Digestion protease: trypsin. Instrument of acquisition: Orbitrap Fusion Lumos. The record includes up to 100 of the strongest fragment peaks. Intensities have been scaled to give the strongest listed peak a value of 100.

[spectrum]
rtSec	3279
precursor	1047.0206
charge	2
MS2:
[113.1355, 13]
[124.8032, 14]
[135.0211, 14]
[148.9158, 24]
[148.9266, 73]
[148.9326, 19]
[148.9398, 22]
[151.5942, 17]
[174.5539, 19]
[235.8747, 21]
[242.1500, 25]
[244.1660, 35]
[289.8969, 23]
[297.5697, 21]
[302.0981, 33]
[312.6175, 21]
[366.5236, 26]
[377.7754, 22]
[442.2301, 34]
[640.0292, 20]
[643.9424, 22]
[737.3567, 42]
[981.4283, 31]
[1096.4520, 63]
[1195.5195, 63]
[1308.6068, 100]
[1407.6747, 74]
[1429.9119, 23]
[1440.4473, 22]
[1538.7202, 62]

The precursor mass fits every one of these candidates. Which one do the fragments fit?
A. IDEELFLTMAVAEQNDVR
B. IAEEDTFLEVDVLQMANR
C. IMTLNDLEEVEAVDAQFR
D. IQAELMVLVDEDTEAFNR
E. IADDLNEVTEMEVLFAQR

IQAELMVLVDEDTEAFNR, option D. Matched b and y ions per candidate: 0 for A, 0 for B, 0 for C, 9 for D and 0 for E.

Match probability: 0.90
Ion assignments: 242.1500 = b2 | 442.2301 = b4 | 737.3567 = y6 | 981.4283 = y8 | 1096.4520 = y9 | 1195.5195 = y10 | 1308.6068 = y11 | 1407.6747 = y12 | 1538.7202 = y13